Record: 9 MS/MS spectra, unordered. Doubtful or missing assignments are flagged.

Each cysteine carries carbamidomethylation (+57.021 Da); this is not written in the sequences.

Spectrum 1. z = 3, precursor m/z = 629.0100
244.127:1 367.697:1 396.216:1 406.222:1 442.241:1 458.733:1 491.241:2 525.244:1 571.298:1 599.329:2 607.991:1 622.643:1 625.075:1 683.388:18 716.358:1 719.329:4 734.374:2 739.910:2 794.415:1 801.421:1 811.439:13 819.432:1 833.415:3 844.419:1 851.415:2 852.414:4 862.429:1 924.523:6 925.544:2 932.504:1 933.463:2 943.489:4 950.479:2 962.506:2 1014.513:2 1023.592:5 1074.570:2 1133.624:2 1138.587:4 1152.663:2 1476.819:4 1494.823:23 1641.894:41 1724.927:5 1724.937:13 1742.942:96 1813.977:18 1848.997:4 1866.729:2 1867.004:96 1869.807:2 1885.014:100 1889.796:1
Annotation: {"442.241": "y4", "683.388": "y6 +LQ", "811.439": "y7 +Q", "406.222": "y7^2+", "924.523": "y8 +L", "1023.592": "y9 +V", "1494.823": "y12 +EK[+86.0368]Q", "1641.894": "y13 +F", "1742.942": "y14 +T", "1813.977": "y15 +A", "244.127": "b3 +AAT", "734.374": "b6 +FEK[+86.0368]", "862.429": "b7 +Q", "1074.570": "b9 +VL", "801.421": "b14^2+", "794.415": "y7-NH3", "1476.819": "y12-H2O", "1724.937": "y14-H2O", "716.358": "b6-H2O", "844.419": "b7-H2O", "943.489": "b8-H2O", "1885.014": "p"}
Peptide candidates:
#1 AATFEK[+86.0368]QVLQLQASHK: fairly confident, 90%
Modifications: hydroxyisobutyrylation on K6
Formula: C84H137N23O26

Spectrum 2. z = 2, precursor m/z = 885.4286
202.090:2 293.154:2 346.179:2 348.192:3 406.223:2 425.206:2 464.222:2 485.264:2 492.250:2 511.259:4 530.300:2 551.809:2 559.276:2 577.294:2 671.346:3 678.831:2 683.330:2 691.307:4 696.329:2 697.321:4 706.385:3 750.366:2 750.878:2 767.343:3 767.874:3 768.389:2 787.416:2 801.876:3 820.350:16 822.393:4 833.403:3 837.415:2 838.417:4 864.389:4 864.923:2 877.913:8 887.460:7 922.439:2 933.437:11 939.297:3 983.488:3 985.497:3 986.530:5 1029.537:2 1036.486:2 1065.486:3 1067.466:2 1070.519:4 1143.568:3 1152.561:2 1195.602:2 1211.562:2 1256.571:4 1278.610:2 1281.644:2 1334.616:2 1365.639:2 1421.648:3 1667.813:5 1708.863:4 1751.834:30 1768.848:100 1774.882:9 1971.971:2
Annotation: {"691.307": "y7", "820.350": "y8 +E", "933.437": "y9 +I", "1278.610": "y11 +K[+86.0368]M", "1365.639": "y12 +S", "683.330": "y12^2+", "492.250": "b4", "706.385": "b5 +K[+86.0368]", "837.415": "b6 +M"}
Peptide candidates:
#1 QYISK[+86.0368]MIEDSGPGMK: tentative, 40%

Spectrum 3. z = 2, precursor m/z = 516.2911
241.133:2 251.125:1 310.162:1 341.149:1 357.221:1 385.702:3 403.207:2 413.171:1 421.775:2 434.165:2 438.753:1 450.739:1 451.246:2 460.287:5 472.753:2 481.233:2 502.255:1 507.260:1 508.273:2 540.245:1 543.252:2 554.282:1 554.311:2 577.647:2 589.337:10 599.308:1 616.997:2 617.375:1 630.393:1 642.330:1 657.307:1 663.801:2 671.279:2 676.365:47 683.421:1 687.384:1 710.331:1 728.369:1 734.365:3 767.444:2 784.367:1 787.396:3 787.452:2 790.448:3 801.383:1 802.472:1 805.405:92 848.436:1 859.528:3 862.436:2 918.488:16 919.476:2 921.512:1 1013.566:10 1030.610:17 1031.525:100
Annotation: {"460.287": "y4", "589.337": "y5 +E", "676.365": "y6 +S", "805.405": "y7 +E", "403.207": "y7^2+", "918.488": "y8 +I", "787.396": "y7-H2O", "450.739": "y8-H2O^2+", "554.282": "b5-H2O"}
Peptide candidates:
#1 IIESEQKGK: tentative, 45%
#2 LLESEK[+86.0368]AR: tentative, 45%

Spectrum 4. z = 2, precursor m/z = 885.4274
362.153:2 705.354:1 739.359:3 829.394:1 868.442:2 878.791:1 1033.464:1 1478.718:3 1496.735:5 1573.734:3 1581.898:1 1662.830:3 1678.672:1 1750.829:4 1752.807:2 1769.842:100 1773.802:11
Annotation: {"739.359": "y7", "705.354": "y12^2+", "1496.735": "y13 +S", "1478.718": "y13-H2O", "1769.842": "p"}
Peptide candidates:
#1 ICSPDK[+86.0368]MIGFSETAK: doubtful, 35%

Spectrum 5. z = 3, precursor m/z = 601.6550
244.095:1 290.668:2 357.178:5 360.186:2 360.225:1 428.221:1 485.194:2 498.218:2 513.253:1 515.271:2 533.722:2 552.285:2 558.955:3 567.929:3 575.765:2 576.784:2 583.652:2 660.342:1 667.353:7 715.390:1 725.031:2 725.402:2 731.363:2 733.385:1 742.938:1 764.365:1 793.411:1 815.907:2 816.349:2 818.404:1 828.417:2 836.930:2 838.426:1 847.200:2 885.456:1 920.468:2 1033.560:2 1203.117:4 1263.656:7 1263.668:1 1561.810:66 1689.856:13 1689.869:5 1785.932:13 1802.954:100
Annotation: {"920.468": "y6", "1033.560": "y7 +L", "667.353": "y10^2+ +ATQ", "1561.810": "y12 +DL", "1689.869": "y13 +Q", "357.178": "b3 +LQD", "836.930": "y13-NH3^2+", "1802.954": "p"}
Peptide candidates:
#1 LQDLATQLQEK[+86.0368]HHR: doubtful, 35%

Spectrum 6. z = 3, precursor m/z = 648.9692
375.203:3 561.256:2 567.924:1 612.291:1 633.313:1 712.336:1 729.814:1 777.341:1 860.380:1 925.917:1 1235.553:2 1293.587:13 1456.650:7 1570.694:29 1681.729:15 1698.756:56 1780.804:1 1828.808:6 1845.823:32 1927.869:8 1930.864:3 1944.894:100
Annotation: {"1293.587": "y10", "1456.650": "y11 +Y", "1570.694": "y12 +N", "1698.756": "y13 +Q", "1845.823": "y14 +F", "375.203": "b3 +VFQ", "1681.729": "y13-NH3", "1828.808": "y14-NH3", "1944.894": "p"}
Peptide candidates:
#1 VFQNYGK[+86.0368]YSQHDMNK: doubtful, 35%

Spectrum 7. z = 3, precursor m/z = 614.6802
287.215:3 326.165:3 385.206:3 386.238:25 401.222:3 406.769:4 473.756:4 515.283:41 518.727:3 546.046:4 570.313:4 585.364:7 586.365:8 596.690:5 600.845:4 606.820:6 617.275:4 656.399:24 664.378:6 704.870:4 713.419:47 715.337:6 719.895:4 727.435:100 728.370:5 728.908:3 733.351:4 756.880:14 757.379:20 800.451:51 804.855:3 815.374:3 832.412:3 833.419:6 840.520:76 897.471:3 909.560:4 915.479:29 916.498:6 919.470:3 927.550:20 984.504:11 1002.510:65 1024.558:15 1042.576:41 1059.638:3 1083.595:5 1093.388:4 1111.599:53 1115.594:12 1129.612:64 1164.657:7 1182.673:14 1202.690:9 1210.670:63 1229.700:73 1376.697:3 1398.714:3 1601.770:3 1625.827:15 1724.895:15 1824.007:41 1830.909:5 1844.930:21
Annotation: {"386.238": "y4", "515.283": "y5 +E", "713.419": "y7 +VV", "800.451": "y8 +S", "915.479": "y9 +D", "1002.510": "y10 +S", "1115.594": "y11 +I", "585.364": "b4", "656.399": "b5 +A", "727.435": "b6 +A", "840.520": "b7 +I", "927.550": "b8 +S", "1042.576": "b9 +D", "1129.612": "b10 +S", "664.378": "b12^2+ +VV", "897.471": "y9-H2O", "984.504": "y10-H2O", "1111.599": "b10-H2O", "1210.670": "b11-H2O", "719.895": "b13-H2O^2+"}
Peptide candidates:
#1 KELK[+86.0368]AAISDSVVEPAAK: leaning, 75%
#2 K[+86.0368]ELKAAISDSVVEPAAK: doubtful, 15%
Protein match: Villin-1 (Vil1, Q62468)
Protein positions: 234-250
Taxon: Mus musculus

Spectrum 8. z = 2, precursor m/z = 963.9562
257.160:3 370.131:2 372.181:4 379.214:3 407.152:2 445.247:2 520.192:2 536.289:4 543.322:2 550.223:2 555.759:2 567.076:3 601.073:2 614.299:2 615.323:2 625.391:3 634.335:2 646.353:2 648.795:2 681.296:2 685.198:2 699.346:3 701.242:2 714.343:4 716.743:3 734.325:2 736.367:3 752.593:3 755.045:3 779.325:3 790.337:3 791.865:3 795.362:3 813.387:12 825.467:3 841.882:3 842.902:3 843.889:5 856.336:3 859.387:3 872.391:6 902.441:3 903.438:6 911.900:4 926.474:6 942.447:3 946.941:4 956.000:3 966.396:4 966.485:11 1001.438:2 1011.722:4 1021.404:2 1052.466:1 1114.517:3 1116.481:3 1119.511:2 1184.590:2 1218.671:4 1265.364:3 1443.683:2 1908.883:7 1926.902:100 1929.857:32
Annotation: {"536.289": "y3 +M[+15.9949]K[+86.0368]R", "699.346": "y4 +Y", "813.387": "y5 +N", "926.474": "y6 +I", "842.902": "y12^2+", "614.299": "b5", "872.391": "b7 +EE", "1001.438": "b8 +E", "1114.517": "b9 +I", "648.795": "y9-NH3^2+", "1926.902": "p"}
Peptide candidates:
#1 EIIEEEEEINYM[+15.9949]K[+86.0368]R: tentative, 40%

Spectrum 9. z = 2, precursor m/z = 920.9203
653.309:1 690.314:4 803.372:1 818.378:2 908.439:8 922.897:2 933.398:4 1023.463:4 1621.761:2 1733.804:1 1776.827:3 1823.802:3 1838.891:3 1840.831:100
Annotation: {"653.309": "y5", "908.439": "y8 +PGT", "1023.463": "y9 +D", "690.314": "b5", "818.378": "b6 +Q", "933.398": "b7 +D", "803.372": "y13-NH3^2+", "1840.831": "p"}
Peptide candidates:
#1 M[+15.9949]AQEK[+86.0368]QDPGTEFTEK: tentative, 40%

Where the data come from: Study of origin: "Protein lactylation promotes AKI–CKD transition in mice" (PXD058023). The biological source of the sample is Mus musculus. The peptides come from proteins digested with trypsin. Mass spectrometer: timsTOF Pro. Multiply charged fragments may be listed at their singly charged m/z, since the data were charge-deconvoluted.